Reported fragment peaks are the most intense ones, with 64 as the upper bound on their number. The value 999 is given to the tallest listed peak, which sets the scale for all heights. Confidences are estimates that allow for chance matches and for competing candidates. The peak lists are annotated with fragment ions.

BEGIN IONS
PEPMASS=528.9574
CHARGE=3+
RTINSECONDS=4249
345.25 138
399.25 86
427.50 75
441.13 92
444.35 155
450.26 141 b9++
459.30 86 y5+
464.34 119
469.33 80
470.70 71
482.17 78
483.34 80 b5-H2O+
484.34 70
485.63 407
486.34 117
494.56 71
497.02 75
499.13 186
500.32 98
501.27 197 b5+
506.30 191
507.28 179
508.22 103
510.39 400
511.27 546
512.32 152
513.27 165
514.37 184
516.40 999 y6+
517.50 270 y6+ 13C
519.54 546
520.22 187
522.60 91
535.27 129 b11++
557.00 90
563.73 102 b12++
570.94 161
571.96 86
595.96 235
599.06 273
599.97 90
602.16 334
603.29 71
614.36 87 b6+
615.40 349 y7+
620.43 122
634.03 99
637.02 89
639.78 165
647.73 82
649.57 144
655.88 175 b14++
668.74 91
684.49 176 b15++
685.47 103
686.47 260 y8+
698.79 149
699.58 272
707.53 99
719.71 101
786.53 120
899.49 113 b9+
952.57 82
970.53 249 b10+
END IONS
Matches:
1. SQGDLIDGLAVGALGAK 99%
Modified residues: none | Formula: C68H117N19O24 | Calculated monoisotopic mass: 1583.8519 Da | Mass error: -1.0 ppm | Matched intensity: 31% | Cleavages seen: 8 of 16 | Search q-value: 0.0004

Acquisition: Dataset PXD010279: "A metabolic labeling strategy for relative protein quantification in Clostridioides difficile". The analysed material came from Clostridioides difficile 630. Sample details: strain: 630Δerm; material: cells; extract: cytosolic protein fraction; medium: brain heart infusion (BHI) complex medium; time: early stationary phase; internal standard: 15N-labelled cells grown on 15N-CDCM. The digestion used trypsin. Which instrument and fragmentation? LTQ Orbitrap Velos and CID. Expect fragment mass errors of up to 0.5 m/z.